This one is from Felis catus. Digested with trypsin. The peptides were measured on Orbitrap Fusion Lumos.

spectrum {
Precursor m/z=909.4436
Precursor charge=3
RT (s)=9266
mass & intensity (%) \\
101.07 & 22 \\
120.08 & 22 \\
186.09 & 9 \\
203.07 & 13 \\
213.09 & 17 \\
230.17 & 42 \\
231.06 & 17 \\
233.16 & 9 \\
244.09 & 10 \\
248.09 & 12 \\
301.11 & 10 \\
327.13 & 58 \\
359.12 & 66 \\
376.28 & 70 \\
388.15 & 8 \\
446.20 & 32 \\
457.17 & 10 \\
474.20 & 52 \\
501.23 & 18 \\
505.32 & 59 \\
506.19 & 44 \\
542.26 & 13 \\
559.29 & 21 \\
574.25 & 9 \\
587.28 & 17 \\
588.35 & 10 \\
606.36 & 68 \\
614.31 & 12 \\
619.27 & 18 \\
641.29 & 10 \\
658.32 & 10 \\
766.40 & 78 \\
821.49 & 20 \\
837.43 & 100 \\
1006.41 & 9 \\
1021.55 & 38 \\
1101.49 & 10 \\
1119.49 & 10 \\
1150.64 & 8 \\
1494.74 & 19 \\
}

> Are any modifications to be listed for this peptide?
Yes. Mods: carbamidomethylation on C19 and a TMT 6/10/11-plex tag on K22.

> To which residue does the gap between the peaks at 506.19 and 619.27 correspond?
Here the gap is 113.08, a match for leucine or isoleucine (L/I) with its residue mass of 113.08.

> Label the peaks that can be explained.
{"y1": 376.28, "y2": 505.32, "y3": 606.36, "y4": 766.40, "y5": 837.43, "y7": 1021.55, "y11": 1494.74, "b2": 231.06, "b3": 359.12, "b4": 506.19, "b5": 619.27, "b9": 1006.41, "b10": 1119.49, "y3-H2O": 588.35, "b10-H2O": 1101.49, "a2": 203.07, "int GQ": 186.09, "int PD": 213.09, "int DQ": 244.09, "int DGQ": 301.11, "int PDN": 327.13, "int SDGQ": 388.15, "int PDNF": 474.20, "int PDNFI": 587.28, "int PDNFIA": 658.32, "immonium Q": 101.07, "immonium F": 120.08, "whole tag": 230.17}

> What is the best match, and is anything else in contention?
DDQFLSDGQLLPDNFIAAC[Carbamidomethyl]TEK[TMT6plex]
Estimated probability: 0.99